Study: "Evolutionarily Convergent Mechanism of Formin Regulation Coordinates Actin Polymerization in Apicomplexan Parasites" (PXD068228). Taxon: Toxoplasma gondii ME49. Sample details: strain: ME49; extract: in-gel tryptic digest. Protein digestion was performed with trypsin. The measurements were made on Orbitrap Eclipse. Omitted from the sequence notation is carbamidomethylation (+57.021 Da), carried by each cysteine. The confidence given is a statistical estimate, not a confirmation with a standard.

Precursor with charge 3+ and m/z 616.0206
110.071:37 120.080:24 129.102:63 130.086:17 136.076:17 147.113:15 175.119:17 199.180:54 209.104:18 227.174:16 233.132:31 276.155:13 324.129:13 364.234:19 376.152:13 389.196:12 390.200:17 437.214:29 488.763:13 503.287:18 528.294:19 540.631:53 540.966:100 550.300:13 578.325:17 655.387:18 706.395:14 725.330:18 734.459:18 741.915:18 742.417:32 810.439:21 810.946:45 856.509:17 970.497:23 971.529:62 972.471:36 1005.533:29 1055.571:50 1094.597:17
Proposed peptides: {"IIHADLKPDNILLNEK": 0.99}
PTMs: none; Elemental formula: C83H140N22O25; Calculated mass: 1845.0360 Da; Bonds covered: 10 of 15
Annotated peaks: 147.113: y1, 276.155: y2, 390.200: y3, 503.287: y4, 1055.571: y9, 528.294: y9²⁺, 706.395: y12²⁺, 741.915: y13²⁺, 810.439: y14²⁺, 540.631: y14³⁺, 578.325: y15³⁺, 227.174: b2, 364.234: b3, 550.300: b5, 129.102: y1-H2O, 130.086: y1-NH3, 199.180: a2, 324.129: int HAD, 437.214: int IHAD, 110.071: imm. H, 540.966: y14³⁺ isotope